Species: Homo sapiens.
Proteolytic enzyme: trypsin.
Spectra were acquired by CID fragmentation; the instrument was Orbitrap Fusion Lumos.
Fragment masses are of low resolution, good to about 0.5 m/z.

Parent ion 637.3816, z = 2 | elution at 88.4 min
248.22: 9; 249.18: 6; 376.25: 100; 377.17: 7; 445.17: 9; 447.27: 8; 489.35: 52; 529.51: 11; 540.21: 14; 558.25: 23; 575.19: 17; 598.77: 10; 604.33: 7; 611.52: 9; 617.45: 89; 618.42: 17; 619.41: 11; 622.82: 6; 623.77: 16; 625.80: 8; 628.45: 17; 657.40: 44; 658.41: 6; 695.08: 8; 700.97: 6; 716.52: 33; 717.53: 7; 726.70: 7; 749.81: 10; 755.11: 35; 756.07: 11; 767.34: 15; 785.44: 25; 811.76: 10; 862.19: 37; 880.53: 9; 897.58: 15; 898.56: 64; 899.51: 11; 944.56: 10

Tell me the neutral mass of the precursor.
(m/z − 1.00728) × 2 = 1272.749 Da.

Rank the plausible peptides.
SEIDLVQIK(tmt)
Estimated probability: 99%

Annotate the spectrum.
376.25 y1, 489.35 y2, 617.45 y3, 716.52 y4, 944.56 y6, 529.51 y7++, 445.17 b4, 558.25 b5, 657.40 b6, 785.44 b7, 898.56 b8, 540.21 b5-H2O, 767.34 b7-H2O, 880.53 b8-H2O, 628.45 parent-H2O++, 377.17 y1 isotope, 618.42 y3 isotope, 658.41 b6 isotope, 717.53 y4 isotope, 899.51 b8 isotope

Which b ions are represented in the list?
b4, b5, b6, b7 and b8.